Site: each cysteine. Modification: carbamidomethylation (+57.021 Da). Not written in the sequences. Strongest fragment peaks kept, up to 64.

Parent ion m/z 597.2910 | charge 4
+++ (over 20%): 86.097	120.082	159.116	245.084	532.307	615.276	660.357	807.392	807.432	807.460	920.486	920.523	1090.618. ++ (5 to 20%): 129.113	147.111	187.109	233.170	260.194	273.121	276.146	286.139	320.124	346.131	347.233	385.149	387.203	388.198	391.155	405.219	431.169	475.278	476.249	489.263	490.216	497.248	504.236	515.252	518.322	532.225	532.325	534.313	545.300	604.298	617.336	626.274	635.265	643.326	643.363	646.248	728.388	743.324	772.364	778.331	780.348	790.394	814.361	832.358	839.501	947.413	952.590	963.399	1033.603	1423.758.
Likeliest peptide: SVDETTQAMAFDGIIFQGQSLK (confidence 99%)
Theoretical neutral mass: 2385.1522 Da
Mass error: -7.3 ppm
Share of listed intensity explained: 53%
Bonds covered: 15 of 21
Organism: Homo sapiens
Residues the ladder does not order: S1-V2, D3-E4, T6-A8, A10-D12
Ions assigned: 147.111 is y(1)+ | 260.194 is y(2)+ | 347.233 is y(3)+ | 475.278 is y(4)+ | 532.307 is y(5)+ | 660.357 is y(6)+ | 807.432 is y(7)+ | 920.523 is y(8)+ | 1033.603 is y(9)+ | 1090.618 is y(10)+ | 1423.758 is y(13)+ | 187.109 is b(2)+ | 431.169 is b(4)+ | 532.225 is b(5)+ | 832.358 is b(8)+ | 963.399 is b(9)+ | 643.326 is y(6)-NH3+ | 790.394 is y(7)-NH3+ | 743.324 is b(7)-H2O+ | 814.361 is b(8)-H2O+ | 159.116 is a(2)+ | 286.139 is internal-DGI | 320.124 is internal-FDG | 86.097 is immonium L/I | 120.082 is immonium F

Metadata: Sample organism: Homo sapiens. Recorded for this sample: strain: 201B7 induced pluripotent stem cell line (passage 32); material: cell lysate tryptic digest. The peptides result from digestion with trypsin. The measurements were made on TripleTOF 5600.